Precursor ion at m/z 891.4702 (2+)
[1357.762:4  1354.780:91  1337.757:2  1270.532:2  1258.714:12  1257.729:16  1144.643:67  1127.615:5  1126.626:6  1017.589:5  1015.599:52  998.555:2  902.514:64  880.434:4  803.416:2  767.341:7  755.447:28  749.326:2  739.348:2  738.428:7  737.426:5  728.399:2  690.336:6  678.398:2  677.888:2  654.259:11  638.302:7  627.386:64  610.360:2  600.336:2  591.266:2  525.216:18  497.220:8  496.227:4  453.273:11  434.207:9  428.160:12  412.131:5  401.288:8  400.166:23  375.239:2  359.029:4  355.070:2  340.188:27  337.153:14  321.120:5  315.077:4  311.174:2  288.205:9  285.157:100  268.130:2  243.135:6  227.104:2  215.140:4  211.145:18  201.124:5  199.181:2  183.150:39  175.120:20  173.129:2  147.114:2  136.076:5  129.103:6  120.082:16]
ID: LN(-17.03)GC(+57.02)PIELFQPEILR
P(correct): 70%
Peak identities: y1 (175.120), y2 (288.205), y3 (401.288), y5 (627.386), y6 (755.447), y7 (902.514), y8 (1015.599), y9 (1144.643), y10 (1257.729), y11 (1354.780), y11²⁺ (677.888), b3 (268.130), b4 (428.160), b5 (525.216), b6 (638.302), b7 (767.341), b8 (880.434), y5-NH3 (610.360), y9-H2O (1126.626), y9-NH3 (1127.615), y11-NH3 (1337.757), b7-H2O (749.326), a4 (400.166), a5 (497.220), a7 (739.348), int PI-CO (183.150), int PI (211.145), int IE-CO (215.140), int PE (227.104), int IE (243.135), int N(-17.03)GC(+57.02) (315.077), int PIE (340.188), int N(-17.03)GC(+57.02)P (412.131), int PIEL (453.273), int PIELFQ (728.399), immonium F (120.082)

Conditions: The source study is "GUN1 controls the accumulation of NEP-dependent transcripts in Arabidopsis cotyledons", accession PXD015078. The biological source of the sample is Arabidopsis thaliana. Conditions of this sample: strain: Col-0; genotype: wild type; material: seedlings (cotyledons); treatment: lincomycin; time: 6 days after sowing; extract: soluble protein fraction. The peptides result from digestion with trypsin. Note that the instrument was Q Exactive.